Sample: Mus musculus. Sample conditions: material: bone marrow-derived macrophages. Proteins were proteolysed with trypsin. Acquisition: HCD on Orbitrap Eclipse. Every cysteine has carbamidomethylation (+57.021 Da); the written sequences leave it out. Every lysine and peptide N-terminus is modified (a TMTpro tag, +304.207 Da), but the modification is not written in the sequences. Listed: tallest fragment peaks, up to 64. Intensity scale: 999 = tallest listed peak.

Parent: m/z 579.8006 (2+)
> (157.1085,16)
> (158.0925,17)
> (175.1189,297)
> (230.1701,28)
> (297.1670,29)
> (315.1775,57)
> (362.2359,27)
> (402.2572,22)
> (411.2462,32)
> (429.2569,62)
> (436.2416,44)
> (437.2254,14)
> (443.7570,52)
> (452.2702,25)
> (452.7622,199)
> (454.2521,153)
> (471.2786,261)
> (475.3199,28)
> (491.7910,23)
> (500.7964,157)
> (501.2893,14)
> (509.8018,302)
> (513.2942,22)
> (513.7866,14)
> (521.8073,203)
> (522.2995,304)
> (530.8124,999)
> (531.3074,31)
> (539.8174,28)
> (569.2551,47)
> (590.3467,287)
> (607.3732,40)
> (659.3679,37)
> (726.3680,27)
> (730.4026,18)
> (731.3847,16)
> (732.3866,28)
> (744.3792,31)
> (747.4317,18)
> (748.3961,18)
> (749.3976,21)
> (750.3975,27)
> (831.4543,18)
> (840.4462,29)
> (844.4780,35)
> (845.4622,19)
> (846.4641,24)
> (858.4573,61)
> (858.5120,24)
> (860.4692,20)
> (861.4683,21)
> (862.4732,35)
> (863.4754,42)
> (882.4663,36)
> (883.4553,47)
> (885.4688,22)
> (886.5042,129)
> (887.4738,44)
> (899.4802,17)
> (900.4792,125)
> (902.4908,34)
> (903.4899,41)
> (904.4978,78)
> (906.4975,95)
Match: GLDS[Phospho]ARR, very strong
Modified residues: phosphorylation on S4
Theoretical neutral mass: 1157.5879 Da
Matched intensity: 44%
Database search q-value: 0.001
From protein: Coronin-1A (Coro1a, O89053)
Position in protein: 409-415
Neutral mass: 1157.587 Da
Fragment matches:
175.1189 y1
402.2572 y3
569.2551 y4
362.2359 b1
475.3199 b2
590.3467 b3
157.1085 y1-H2O
158.0925 y1-NH3
471.2786 y4-H3PO4
659.3679 b4-H3PO4
730.4026 b5-H3PO4
886.5042 b6-H3PO4
443.7570 b6-H3PO4++
530.8124 p-H3PO4++